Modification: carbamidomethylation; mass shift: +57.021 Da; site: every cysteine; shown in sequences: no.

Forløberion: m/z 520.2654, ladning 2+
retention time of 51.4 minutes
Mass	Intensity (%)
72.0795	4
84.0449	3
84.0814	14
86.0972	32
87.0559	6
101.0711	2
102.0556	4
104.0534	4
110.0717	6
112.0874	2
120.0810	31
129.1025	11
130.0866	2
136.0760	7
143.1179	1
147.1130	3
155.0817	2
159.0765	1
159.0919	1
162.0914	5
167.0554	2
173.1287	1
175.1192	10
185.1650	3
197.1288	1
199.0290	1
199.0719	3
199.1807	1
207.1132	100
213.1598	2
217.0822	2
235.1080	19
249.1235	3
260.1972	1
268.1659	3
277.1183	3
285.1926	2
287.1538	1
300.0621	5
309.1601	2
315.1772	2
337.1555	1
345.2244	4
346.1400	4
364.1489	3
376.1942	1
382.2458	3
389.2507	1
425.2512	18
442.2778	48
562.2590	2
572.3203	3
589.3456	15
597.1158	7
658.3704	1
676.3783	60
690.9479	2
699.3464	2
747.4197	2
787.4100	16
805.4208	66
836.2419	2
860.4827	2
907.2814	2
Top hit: SFESFPGLR
Confidence in the match: very strong
Mods: none
Precursor mass error: +2.7 ppm
Bond coverage: 6 of 8
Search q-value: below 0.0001
From protein: Uncharacterized protein (FUT82_07650, A0A0B7H030)
Neutral mass: 1038.516 Da
Order not shown by the fragments: S1-F2, G7-L8
Peak identities: 84.04 = immonium E-H2O, 86.10 = immonium L/I, 102.06 = immonium E, 112.09 = immonium R-NH3, 120.08 = immonium F, 155.08 = internal PG, 175.12 = y1, 199.07 = internal ES-H2O, 207.11 = a2, 217.08 = internal ES, 235.11 = b2, 249.12 = internal FE-CO, 268.17 = internal PGL, 277.12 = internal FE, 345.22 = y3, 346.14 = b3-H2O, 364.15 = b3, 425.25 = y4-NH3, 442.28 = y4, 572.32 = y5-NH3, 589.35 = y5, 658.37 = y6-H2O, 676.38 = y6, 787.41 = y7-H2O, 805.42 = y7

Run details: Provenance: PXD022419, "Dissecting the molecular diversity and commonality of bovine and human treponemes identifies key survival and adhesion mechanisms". Experimental condition: organism: Treponema phagedenis; material: cell pellet. The peptides come from proteins digested with trypsin. The measurements were made on Q Exactive.